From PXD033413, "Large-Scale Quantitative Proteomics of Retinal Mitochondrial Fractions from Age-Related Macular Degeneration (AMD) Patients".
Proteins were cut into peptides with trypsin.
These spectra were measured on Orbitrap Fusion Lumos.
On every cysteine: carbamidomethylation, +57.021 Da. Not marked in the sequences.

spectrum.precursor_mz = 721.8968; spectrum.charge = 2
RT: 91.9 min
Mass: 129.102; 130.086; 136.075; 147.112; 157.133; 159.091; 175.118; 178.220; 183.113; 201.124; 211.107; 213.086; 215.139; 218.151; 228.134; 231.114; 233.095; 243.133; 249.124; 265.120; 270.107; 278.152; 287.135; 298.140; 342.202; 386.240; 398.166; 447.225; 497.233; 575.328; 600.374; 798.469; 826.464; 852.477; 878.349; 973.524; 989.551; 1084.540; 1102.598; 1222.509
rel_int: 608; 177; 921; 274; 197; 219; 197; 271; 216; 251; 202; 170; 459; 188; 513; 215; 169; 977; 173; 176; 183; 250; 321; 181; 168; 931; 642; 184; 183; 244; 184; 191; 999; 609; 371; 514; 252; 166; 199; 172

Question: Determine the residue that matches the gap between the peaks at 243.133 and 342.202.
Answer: Gap 99.069: valine (V), residue mass 99.068.

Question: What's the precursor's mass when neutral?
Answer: In daltons, 1441.779, from (m/z − 1.00728) × 2.

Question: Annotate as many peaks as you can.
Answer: 147.112 y1 | 218.151 y2 | 386.240 y4 | 600.374 y6 | 826.464 y8 | 973.524 y9 | 243.133 b2 | 342.202 b3 | 129.102 y1-H2O | 130.086 y1-NH3 | 201.124 y2-NH3 | 215.139 a2

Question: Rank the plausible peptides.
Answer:
1. IEVQFPETLPAAK (confidence 99%)

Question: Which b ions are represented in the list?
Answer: b2 and b3.

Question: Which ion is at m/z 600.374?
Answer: That peak, m/z 600.374, is y6: the last 6 residues (TLPAAK), charge 1+.

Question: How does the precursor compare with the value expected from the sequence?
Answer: From the calculated m/z, 721.8981, an error of -1.8 ppm follows.

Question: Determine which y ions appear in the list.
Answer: y1, y2, y4, y6, y8 and y9.